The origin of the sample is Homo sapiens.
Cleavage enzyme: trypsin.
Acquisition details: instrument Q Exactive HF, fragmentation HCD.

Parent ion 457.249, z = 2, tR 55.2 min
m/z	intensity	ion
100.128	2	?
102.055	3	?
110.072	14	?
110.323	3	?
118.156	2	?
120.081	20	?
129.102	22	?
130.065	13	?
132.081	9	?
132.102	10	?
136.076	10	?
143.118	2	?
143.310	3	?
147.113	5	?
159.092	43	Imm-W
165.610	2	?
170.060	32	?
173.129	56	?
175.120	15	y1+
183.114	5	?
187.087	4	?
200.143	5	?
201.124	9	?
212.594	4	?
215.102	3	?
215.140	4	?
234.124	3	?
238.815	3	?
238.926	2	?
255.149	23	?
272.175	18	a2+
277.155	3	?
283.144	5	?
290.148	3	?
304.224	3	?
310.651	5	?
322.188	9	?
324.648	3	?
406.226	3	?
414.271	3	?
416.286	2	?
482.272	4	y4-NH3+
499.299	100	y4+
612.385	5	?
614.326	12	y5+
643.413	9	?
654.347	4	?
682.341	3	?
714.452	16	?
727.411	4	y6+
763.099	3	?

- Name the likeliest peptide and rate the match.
  - WLDPNLR	98%

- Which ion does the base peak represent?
  For m/z 499.299, the assignment is y4+: the last 4 residues (PNLR), charge 1+.

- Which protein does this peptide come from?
  Phosphatidylserine synthase 1 (PTDSS1, P48651), residues 132 to 138.

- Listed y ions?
  y1, y4, y5 and y6.

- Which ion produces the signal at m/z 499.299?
  m/z 499.299 is identified as y4+, representing the last 4 residues (PNLR), charge 1+.